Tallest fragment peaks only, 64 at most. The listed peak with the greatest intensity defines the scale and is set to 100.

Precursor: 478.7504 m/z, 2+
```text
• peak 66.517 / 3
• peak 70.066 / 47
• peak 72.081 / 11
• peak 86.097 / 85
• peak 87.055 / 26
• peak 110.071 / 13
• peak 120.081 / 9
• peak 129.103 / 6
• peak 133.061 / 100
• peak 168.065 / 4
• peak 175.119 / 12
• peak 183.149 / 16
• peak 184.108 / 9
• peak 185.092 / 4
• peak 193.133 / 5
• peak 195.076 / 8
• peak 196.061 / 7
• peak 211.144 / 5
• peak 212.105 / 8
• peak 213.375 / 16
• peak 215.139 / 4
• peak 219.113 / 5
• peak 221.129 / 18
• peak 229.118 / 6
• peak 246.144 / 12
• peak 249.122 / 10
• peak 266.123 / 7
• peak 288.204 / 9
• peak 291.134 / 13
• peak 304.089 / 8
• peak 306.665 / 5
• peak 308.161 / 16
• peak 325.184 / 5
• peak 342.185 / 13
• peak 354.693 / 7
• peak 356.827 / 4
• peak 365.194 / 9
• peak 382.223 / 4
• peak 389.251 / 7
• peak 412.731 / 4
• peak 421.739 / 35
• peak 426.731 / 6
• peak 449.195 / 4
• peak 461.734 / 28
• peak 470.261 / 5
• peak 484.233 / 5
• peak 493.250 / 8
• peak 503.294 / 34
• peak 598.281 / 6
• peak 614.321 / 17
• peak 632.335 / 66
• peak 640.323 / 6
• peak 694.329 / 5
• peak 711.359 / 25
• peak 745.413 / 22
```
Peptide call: LNHQFALN - 0.98
Theoretical neutral mass: 955.4876 Da | Observed mass: 955.486 Da | Order not fixed by the main ion series: L1-H3
Marked peaks: [(133.06, "y1"), (246.14, "y2"), (365.19, "b3"), (493.25, "b4"), (640.32, "b5"), (711.36, "b6"), (412.73, "b7²⁺"), (229.12, "y2-NH3"), (694.33, "b6-NH3"), (484.23, "int(HQFA)"), (86.10, "immonium L/I"), (87.06, "immonium N"), (110.07, "immonium H"), (120.08, "immonium F")]

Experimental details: Sample organism: Maribacter sp. MAR_2009_72. Conditions of this sample: strain: MAR_2009_72 (DSM 29384); material: cells; medium: HaHa_100V with 0.3 g/L casamino acids; treatment: galactose; dose: 2 g/L; time: harvest at OD600 0.25. Protease: trypsin. The peptide ions were fragmented by HCD; the mass spectrometer was Q Exactive HF.